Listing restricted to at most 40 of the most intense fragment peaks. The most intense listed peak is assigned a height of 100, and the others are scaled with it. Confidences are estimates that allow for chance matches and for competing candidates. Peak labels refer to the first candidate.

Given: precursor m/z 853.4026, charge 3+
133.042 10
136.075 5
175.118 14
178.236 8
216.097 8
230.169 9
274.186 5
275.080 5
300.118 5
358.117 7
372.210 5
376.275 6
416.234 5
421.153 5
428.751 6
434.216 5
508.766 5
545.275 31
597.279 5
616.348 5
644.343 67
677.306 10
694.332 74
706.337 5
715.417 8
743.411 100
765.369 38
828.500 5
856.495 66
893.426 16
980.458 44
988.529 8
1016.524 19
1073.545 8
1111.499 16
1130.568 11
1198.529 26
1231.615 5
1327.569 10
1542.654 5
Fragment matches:
175.118 y1 +R
274.186 y2 +V
434.216 y3 +C[Carbamidomethyl]
597.279 y4 +Y
694.332 y5 +P
765.369 y6 +A
893.426 y7 +Q
980.458 y8 +S
1111.499 y9 +M
1198.529 y10 +S
1327.569 y11 +E
1542.654 y14 +GGT
416.234 b2 +[TMT6plex]-DA
545.275 b3 +E
644.343 b4 +V
743.411 b5 +V
856.495 b6 +L
1016.524 b7 +C[Carbamidomethyl]
1073.545 b8 +G
1130.568 b9 +G
1231.615 b10 +T
677.306 y5-17
616.348 a4
715.417 a5
828.500 a6
988.529 a7
216.097 internal-SQ
275.080 internal-C[Carbamidomethyl]GG
421.153 internal-PYC[Carbamidomethyl]
133.042 imm. C(cam)
136.075 imm. Y
230.169 tag ion
Candidate: [TMT6plex]-DAEVVLC[Carbamidomethyl]GGTESMSQAPYC[Carbamidomethyl]VR
Probability correct: 0.99
Formula: C103[13C]4H173N28[15N]O37S3
Mass error: +1.8 ppm
Share of listed intensity explained: 93%
Backbone bonds with an ion: 19 of 20
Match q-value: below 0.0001
Protein: Acetyl-CoA acyltransferase 2 (ACAA2, A0ABI7Y556)
Neutral mass: 2557.186 Da
Order taken from the database: D1-A2

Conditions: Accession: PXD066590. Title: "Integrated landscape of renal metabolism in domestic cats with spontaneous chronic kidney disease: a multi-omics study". Species: Felis catus. Sample conditions: material: kidney cortex. Proteins were proteolysed with trypsin. Source instrument: Orbitrap Fusion Lumos.